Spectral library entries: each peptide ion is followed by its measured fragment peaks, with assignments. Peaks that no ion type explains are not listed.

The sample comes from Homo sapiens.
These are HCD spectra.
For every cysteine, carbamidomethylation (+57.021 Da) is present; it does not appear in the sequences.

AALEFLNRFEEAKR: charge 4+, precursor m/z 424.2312
120.082 12 imm. F
143.083 17 b2
157.135 26 internal-AL-CO
175.119 34 y1
185.128 7 internal-AL
187.629 4 y3++
215.139 29 internal-LE-CO
233.165 8 internal-FL-CO
243.134 20 internal-LE
243.145 3 y4-H2O++
249.123 13 internal-EF-CO
256.166 2 b3
261.160 2 internal-FL
277.118 5 internal-EF
286.188 2 y2-NH3
303.214 3 y2
374.251 14 y3
388.215 3 y9+++
437.237 3 y10+++
468.256 7 y7++
503.292 12 y4
516.272 4 y8-H2O++
516.765 7 y8-NH3++
525.277 37 y8++
531.302 2 internal-FLNR
573.307 6 y9-NH3++
581.819 47 y9++
632.333 6 y5
646.349 2 y10-H2O++
646.841 9 y10-NH3++
655.353 100 y10++
710.869 12 y11-H2O++
711.368 16 y11-NH3++
719.875 75 y11++
776.415 3 y12++
776.916 3 y12++ 13C
779.405 10 y6
918.470 2 y7-NH3
1032.521 7 y8-NH3
Confidence in the match: high

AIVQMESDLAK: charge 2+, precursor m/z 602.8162
101.071 15 imm. Q
102.055 11 imm. E
104.053 3 imm. M
129.102 36 y1-H2O
130.086 18 y1-NH3
147.113 40 y1
157.133 100 a2
185.128 84 b2
200.139 4 y2-H2O
201.124 14 y2-NH3
218.150 12 y2
228.134 34 internal-VQ
229.118 4 internal-DL
243.079 4 internal-ME-H2O
261.090 3 internal-ME
284.198 7 b3
331.234 14 y3
445.191 3 internal-ESDL
446.261 4 y4
452.214 18 y8-H2O++
463.152 4 internal-MESD
510.755 4 y9++
533.289 17 y5
662.337 24 y6
793.374 72 y7
903.419 7 y8-H2O
904.410 32 y8-NH3
921.435 34 y8
1020.499 42 y9
Confidence in the match: high

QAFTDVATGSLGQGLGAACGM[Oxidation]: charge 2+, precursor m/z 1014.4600
120.081 34 imm. F
133.043 20 imm. C(cam)
159.076 24 y2-CH4SO
166.053 28 y1
201.123 19 internal-SL
218.059 7 internal-CG
223.074 63 y2
299.172 9 internal-LGQ
330.144 7 b3-NH3
347.170 8 b3
360.133 12 internal-GAAC
365.094 8 y3-H2O
383.105 100 y3
387.187 7 internal-TDVA
454.142 49 y4
546.216 10 b5-NH3
582.200 54 y6
644.309 7 b6-H2O
645.287 7 b6-NH3
662.315 7 b6
695.287 8 y7
715.342 9 b7-H2O
716.326 9 b7-NH3
733.352 10 b7
752.307 41 y8
937.387 24 y10
1073.519 7 b11-H2O
1194.517 8 y13
Confidence in the match: high

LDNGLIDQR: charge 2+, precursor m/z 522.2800
172.072 6 internal-NG
175.118 9 y1
201.123 20 a2
202.080 2 internal-DN-CO
229.117 25 b2
230.077 4 internal-DN
244.093 2 internal-DQ
284.197 1 internal-GLI
285.154 12 internal-NGL
286.150 7 y2-NH3
287.098 5 internal-DNG
303.176 100 y2
343.161 2 b3
372.188 2 a4
382.169 6 b4-H2O
383.154 10 b4-NH3
400.178 9 b4
418.203 30 y3
485.271 6 a5
495.258 2 b5-H2O
513.269 6 b5
514.261 1 y4-NH3
531.287 68 y4
644.370 20 y5
701.391 42 y6
798.403 13 y7-NH3
815.433 56 y7
913.434 19 y8-NH3
930.460 44 y8
Confidence in the match: fairly high

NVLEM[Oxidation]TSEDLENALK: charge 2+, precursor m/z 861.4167
129.101 7 y1-H2O
147.113 9 y1
186.124 100 a2
214.119 70 b2
243.133 9 internal-LE
260.197 7 y2
327.202 31 b3
445.276 21 y4
456.246 11 b4
574.318 12 y5
624.784 9 y11-H2O++
802.424 11 y7
931.461 10 y8
1018.494 31 y9
1119.544 33 y10
1266.576 24 y11
1444.714 8 y13-CH4SO
1508.687 11 y13
Confidence in the match: high